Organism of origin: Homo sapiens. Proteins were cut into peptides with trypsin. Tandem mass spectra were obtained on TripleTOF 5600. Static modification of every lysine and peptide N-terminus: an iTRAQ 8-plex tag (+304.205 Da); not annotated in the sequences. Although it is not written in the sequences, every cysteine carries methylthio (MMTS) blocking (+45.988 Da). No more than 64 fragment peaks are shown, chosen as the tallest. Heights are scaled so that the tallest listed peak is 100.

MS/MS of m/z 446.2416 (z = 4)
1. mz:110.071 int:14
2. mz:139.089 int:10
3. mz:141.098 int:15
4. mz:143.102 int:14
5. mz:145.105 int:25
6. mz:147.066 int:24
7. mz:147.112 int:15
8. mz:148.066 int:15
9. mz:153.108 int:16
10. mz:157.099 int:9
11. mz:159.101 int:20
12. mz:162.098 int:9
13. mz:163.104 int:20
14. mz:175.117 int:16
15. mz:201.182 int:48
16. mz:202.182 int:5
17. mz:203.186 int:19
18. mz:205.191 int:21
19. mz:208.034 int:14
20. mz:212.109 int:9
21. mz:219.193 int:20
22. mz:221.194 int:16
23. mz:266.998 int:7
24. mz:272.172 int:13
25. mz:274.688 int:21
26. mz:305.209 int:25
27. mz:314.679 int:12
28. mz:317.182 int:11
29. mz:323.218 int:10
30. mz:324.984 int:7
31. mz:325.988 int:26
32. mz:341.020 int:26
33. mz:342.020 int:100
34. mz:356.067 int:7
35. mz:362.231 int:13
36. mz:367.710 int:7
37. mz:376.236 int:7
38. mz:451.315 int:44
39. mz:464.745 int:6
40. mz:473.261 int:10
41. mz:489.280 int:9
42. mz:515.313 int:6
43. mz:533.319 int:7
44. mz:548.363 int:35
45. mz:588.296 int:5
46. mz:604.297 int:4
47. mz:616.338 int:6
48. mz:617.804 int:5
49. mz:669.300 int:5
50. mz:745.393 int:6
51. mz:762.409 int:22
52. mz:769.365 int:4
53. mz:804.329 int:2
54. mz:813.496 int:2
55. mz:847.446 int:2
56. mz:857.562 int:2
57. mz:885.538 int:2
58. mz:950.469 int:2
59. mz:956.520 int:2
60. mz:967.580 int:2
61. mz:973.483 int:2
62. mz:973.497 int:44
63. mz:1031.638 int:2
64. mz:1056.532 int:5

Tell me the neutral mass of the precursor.
(m/z − 1.00728) × 4 = 1780.937 Da.

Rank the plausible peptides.
- GRDEPNM(+15.99)NPK (prob. 0.99)

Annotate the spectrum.
  451.315 y1
  548.363 y2
  274.688 y2++
  362.231 b1
  317.182 b3++
  762.409 b4
  973.497 b6
  616.338 b3-NH3
  1056.532 b7-CH4SO
  305.209 intact tag

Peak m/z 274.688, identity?
The peak at m/z 274.688 belongs to y2++, i.e. the last 2 residues (PK), charge 2+.